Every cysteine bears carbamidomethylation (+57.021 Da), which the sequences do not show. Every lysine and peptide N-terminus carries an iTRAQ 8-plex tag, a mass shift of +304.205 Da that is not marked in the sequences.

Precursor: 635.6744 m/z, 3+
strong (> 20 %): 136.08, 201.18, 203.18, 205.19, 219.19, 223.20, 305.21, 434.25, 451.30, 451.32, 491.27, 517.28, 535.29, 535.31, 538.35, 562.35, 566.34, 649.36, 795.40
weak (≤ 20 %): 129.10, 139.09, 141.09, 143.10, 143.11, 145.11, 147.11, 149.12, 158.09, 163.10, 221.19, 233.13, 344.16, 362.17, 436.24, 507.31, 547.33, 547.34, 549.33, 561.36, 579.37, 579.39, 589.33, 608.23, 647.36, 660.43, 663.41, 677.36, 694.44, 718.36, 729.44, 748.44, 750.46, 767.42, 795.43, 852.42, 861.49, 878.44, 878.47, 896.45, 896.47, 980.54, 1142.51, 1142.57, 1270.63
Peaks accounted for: 451.32 y1 +K | 579.37 y2 +Q | 491.27 y10 3+ | 434.25 b1 +E | 535.31 b2 +T | 795.43 b4 +PY | 896.47 b5 +T | 1142.51 b7 +MD | 562.35 y2-NH3 | 861.49 y5-NH3 | 677.36 y9-NH3 2+ | 507.31 a2 | 344.16 TPY-H2O internal | 362.17 TPY internal | 136.08 Imm-Y | 305.21 cleaved tag
Candidate peptides:
* ETPYTMDAIQK (prob. 99%)
Modifications: only the fixed ones; Molecular formula: C70[13C]14H137N19[15N]2O26S; Calculated mass: 1904.0175 Da; Precursor mass error: -8.4 ppm; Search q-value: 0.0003; Protein: Dystrophin (DMD, A0ABI7Z5W7); Residues: 2600-2610; Organism: Felis catus; Measured neutral mass: 1904.001 Da

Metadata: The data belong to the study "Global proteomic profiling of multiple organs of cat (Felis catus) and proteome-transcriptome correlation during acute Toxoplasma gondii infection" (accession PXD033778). Sample source (organism): Felis catus. Experimental condition: time: 7 days post-infection. Proteins were digested with trypsin. Instrument of acquisition: TripleTOF 5600.